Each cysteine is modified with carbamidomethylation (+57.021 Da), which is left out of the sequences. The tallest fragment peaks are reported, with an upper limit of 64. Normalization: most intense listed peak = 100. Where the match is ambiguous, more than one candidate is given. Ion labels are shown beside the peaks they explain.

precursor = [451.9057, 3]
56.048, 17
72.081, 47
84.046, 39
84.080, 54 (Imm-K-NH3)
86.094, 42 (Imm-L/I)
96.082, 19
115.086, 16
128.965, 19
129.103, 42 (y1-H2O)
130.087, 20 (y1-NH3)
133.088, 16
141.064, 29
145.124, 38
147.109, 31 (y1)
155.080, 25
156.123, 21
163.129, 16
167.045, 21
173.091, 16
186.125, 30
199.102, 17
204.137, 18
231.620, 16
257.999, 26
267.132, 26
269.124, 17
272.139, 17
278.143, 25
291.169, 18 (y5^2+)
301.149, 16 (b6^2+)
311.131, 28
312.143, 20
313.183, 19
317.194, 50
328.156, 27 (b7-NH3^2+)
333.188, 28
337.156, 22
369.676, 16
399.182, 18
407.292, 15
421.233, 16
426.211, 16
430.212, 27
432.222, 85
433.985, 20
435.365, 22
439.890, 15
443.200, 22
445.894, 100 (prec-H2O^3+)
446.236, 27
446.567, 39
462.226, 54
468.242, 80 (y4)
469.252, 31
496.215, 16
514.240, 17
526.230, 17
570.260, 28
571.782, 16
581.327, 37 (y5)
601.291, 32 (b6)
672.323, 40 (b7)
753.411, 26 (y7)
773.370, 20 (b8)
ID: AKANSEATLGTYK 90%
PTMs: none | Calculated monoisotopic mass: 1352.6936 Da | Error: +1.2 ppm | Bond coverage: 5 of 12 | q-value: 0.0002 | Measured neutral mass: 1352.695 Da

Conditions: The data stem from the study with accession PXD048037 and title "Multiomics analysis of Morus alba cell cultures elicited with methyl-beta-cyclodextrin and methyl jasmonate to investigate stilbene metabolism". Taxonomy: Morus alba. Recorded for this sample: material: suspension culture cells; extract: total protein, phenol extraction, tryptic digest. Digest: trypsin. MS/MS on 6550 iFunnel Q-TOF LC/MS, fragmentation by CID.